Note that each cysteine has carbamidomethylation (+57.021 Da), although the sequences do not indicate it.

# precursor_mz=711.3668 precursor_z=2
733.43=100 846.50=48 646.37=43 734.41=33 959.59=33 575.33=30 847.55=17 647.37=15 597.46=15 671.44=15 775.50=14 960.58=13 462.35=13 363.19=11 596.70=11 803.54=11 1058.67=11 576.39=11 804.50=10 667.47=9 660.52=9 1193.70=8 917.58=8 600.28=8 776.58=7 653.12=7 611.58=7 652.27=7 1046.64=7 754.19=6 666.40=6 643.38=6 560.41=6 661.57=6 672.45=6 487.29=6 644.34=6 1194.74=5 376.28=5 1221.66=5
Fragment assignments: y6 at 646.37; y7 at 733.43; y8 at 846.50; y9 at 959.59; y10 at 1058.67; y11 at 1221.66; y11 2+ at 611.58; b5 at 576.39; b6-H2O at 671.44; y6 isotope at 647.37; y7 isotope at 734.41; y8 isotope at 847.55; y9 isotope at 960.58
Best candidate: AQ[Deamidated]YVLISPEASSR
How sure: 0.85
Modifications: deamidation on Q2
Theoretical neutral mass: 1420.7198 Da
Precursor error: -0.5 ppm
Bonds covered: 6 of 12
Protein match: Phosphatidylinositol-glycan-specific phospholipase D (GPLD1, P80108)
Organism: Homo sapiens
Observed mass: 1420.719 Da
Residues whose order the peaks leave open: A1-Q2, P8-R13

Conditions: In terms of species, the sample is from Homo sapiens. The proteins were cleaved with trypsin. Instrument used: LTQ Orbitrap Velos. Fragmentation used: CID. Fragments were measured at unit resolution, so match them within 0.5 m/z.